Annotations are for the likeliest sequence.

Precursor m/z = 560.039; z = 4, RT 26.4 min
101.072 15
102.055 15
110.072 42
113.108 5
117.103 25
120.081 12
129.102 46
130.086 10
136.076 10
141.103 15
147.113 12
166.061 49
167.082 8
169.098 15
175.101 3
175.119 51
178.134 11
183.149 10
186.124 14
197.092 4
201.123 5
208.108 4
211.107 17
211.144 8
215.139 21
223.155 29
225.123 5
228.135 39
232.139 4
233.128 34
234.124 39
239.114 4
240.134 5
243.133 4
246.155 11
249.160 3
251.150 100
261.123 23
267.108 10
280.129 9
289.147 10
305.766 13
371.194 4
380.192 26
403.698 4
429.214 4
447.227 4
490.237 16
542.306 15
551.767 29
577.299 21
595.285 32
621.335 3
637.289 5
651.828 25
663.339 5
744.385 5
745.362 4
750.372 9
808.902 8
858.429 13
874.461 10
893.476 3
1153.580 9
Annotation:
* 175.12 = y1 +R
* 289.15 = y4^2 +MRD
* 551.77 = y9^2
* 595.29 = y10^2 +S
* 651.83 = y11^2 +L
* 744.39 = y12^2 +K[Carbamidomethyl]
* 808.90 = y13^2 +E
* 251.15 = b2 +LH
* 380.19 = b3 +E
* 621.34 = b5 +LQ
* 750.37 = b6 +E
* 223.16 = a2
* 371.19 = ELQ internal
* 101.07 = imm(Q)
* 102.06 = imm(E)
* 110.07 = imm(H)
Call: LHELQEK[Carbamidomethyl]LSPLGEEMRDR
Confidence in the match: 0.90
Other possibilities: none found
Formula: C94H157N29O32S
Cleavages seen: 9 of 17
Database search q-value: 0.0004
Observed mass: 2236.127 Da
Stretches of unproven order: L1-H2, L4-Q5, P10-E14, M15-D17

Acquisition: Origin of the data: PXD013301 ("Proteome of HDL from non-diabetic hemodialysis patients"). Sample origin: Homo sapiens. Conditions of this sample: material: HDL from plasma; clinical group: hemodialysis, non-diabetic. Digestion enzyme: trypsin. MS used: Q Exactive.